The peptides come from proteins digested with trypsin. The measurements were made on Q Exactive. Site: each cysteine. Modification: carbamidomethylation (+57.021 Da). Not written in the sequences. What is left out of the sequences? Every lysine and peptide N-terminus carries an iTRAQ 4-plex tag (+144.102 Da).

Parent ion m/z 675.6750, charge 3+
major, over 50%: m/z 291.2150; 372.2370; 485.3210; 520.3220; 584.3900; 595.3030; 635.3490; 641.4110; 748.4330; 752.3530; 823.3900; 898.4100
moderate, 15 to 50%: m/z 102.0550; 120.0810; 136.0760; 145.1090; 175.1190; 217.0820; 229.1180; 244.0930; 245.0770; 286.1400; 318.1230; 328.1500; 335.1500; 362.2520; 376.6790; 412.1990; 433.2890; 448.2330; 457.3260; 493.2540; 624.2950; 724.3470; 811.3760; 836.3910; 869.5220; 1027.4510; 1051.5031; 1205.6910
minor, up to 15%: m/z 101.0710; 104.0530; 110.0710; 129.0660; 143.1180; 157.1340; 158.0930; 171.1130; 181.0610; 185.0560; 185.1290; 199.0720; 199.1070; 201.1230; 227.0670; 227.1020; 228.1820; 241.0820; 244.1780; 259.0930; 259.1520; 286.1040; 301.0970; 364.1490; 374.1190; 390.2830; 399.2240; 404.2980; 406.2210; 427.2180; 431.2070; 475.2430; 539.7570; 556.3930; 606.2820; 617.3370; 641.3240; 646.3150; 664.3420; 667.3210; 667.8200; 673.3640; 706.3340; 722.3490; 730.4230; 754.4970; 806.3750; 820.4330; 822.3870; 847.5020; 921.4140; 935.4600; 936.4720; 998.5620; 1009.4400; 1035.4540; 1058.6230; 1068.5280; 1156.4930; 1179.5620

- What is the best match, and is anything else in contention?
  {"VQLVGLDEESSEFICR": 0.99}

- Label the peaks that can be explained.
  immonium Q 101.0710, immonium E 102.0550, immonium F 120.0810, tag ion 145.1090, y1-NH3 158.0930, y1 175.1190, b1 244.1780, int. GLD 286.1400, y2-NH3 318.1230, y2 335.1500, int. SEF 364.1490, b2 372.2370, int. DEE 374.1190, y3-NH3 431.2070, y3 448.2330, a3 457.3260, b3 485.3210, a4 556.3930, b4 584.3900, y4 595.3030, b5 641.4110, y5-H2O 706.3340, y5 724.3470, b6 754.4970, y6 811.3760, b7 869.5220, y7 898.4100, b8 998.5620, y8-H2O 1009.4400, y8 1027.4510, y9 1156.4930